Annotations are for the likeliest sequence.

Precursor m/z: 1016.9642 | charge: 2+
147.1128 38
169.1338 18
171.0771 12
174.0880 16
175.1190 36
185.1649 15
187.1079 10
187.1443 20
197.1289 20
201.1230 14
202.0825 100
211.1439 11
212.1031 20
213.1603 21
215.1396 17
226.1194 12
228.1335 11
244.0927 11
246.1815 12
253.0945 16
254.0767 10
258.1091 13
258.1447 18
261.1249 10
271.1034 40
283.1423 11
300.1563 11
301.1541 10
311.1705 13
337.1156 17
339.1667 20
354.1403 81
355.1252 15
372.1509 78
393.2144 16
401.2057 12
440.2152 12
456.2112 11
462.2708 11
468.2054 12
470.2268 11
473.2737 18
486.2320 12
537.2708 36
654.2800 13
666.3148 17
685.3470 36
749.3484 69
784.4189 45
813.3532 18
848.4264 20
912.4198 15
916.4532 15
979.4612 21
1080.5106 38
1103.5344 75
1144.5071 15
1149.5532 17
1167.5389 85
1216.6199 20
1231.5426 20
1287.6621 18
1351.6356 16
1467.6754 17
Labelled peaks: y1 +K at 147.1128 | y2 +V at 246.1815 | y3 +M(ox) at 393.2144 | y5 +GS at 537.2708 | y6 +E at 666.3148 | y7 +M(ox) at 813.3532 | y8 +V at 912.4198 | y10 +TM at 1144.5071 | y11 +S at 1231.5426 | b2 +NS at 202.0825 | y5-CH4SO at 473.2737 | y7-CH4SO at 749.3484 | y9-CH4SO at 979.4612 | y10-CH4SO at 1080.5106 | y11-CH4SO at 1167.5389 | b3-H2O at 271.1034 | b4-H2O at 372.1509 | a2 at 174.0880 | int. IDA at 300.1563 | int. TIDA at 401.2057
Top hit: NSSTIDALSTMVM(ox)EGSM(ox)VK (firm, 99%)
Modified residues: oxidation on M13 and oxidation on M17 | Formula: C81H141N21O33S3 | Theoretical neutral mass: 2031.9163 Da | Intensity explained: 45% | Backbone bonds with an ion: 10 of 18 | Protein: Glyceraldehyde-3-phosphate dehydrogenase 1 (gapA, P09124) | Protein positions: 290-308 | Order taken from the database: N1-S2, S3-L8, T10-M11, G15-S16

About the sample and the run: Sample origin: Bacillus subtilis. The sample: extract: phosphopeptide enrichment. For digestion, trypsin was used. Note that the instrument was TripleTOF 5600.